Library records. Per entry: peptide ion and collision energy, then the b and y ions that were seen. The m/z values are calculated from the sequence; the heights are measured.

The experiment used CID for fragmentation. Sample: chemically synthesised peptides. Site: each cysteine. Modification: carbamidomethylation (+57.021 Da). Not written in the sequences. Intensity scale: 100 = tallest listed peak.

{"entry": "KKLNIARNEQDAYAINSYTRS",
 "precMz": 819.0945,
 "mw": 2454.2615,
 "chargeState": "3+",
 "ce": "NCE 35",
 "x": [257.197, 262.151, 363.199, 370.281, 412.777, 420.714, 456.233, 469.798, 484.324, 526.262, 534.320, 597.408, 598.349, 613.294, 630.796, 655.862, 668.445, 691.381, 694.826, 727.337, 759.347, 772.913, 808.431, 824.547, 840.421, 864.973, 894.419, 911.458, 921.995, 929.938, 938.589, 965.511, 986.480, 1043.501, 1047.042, 1067.632, 1074.521, 1097.566, 1100.043, 1145.559, 1164.091, 1195.691, 1260.585, 1310.718, 1381.755, 1388.644, 1631.730],
 "relInt": [2, 2, 3, 2, 2, 2, 1, 2, 1, 7, 8, 5, 14, 20, 2, 59, 5, 56, 3, 62, 5, 82, 59, 2, 47, 73, 11, 50, 23, 29, 2, 11, 14, 39, 9, 3, 31, 5, 100, 36, 38, 1, 8, 1, 3, 4, 1],
 "label": ["b2", "y2", "y3", "b3", "b7^2", "y7^2", "y8^2", "b8^2", "b4", "y4", "b9^2", "b5", "b10^2", "y5", "y11^2", "b11^2", "b6", "b12^2", "y12^2", "y6", "y13^2", "b13^2", "b14^2", "b7", "y7", "b15^2", "y15^2", "y8", "b16^2", "y16^2", "b8", "b17^2", "y17^2", "y18^2", "b18^2", "b9", "y9", "b19^2", "y19^2", "y10", "y20^2", "b10", "y11", "b11", "b12", "y12", "y14"]}

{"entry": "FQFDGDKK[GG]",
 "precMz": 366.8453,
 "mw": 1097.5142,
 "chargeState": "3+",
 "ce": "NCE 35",
 "x": [195.129, 252.642, 276.134, 281.153, 338.667, 389.251, 412.201, 419.690, 423.203, 476.230, 504.278, 538.230, 561.299, 595.251, 676.326, 710.278],
 "relInt": [29, 10, 58, 20, 6, 17, 100, 1, 4, 11, 9, 12, 14, 2, 4, 15],
 "label": ["y2^2", "y3^2", "b2", "y4^2", "y5^2", "y2", "y6^2", "b7^2", "b3", "y7^2", "y3", "b4", "y4", "b5", "y5", "b6"]}

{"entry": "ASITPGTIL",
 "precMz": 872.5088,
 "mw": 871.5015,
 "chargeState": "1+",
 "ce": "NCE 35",
 "x": [470.261, 500.308, 527.282, 601.356, 628.330, 714.440, 741.414],
 "relInt": [2, 100, 1, 17, 8, 1, 33],
 "label": ["b5", "y5", "b6", "y6", "b7", "y7", "b8"]}

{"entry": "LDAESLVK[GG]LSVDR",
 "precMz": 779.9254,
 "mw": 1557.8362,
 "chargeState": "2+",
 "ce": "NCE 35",
 "x": [229.118, 290.146, 300.155, 389.214, 416.238, 429.198, 465.772, 476.246, 516.230, 522.314, 542.306, 565.830, 585.822, 589.330, 629.314, 630.351, 635.356, 665.870, 723.383, 728.383, 831.468, 930.537, 970.520, 1043.621, 1083.604, 1130.653, 1170.636, 1259.695, 1269.705, 1330.733, 1384.732],
 "relInt": [3, 8, 5, 24, 3, 10, 3, 84, 11, 7, 10, 9, 6, 80, 27, 24, 21, 35, 76, 37, 100, 70, 31, 21, 36, 29, 16, 5, 7, 2, 8],
 "label": ["b2", "y2", "b3", "y3", "y6^2", "b4", "y7^2", "y4", "b5", "y8^2", "b9^2", "y9^2", "b10^2", "y5", "b6", "y10^2", "b11^2", "y11^2", "y12^2", "b7", "y6", "y7", "b8", "y8", "b9", "y9", "b10", "y10", "b11", "y11", "b12"]}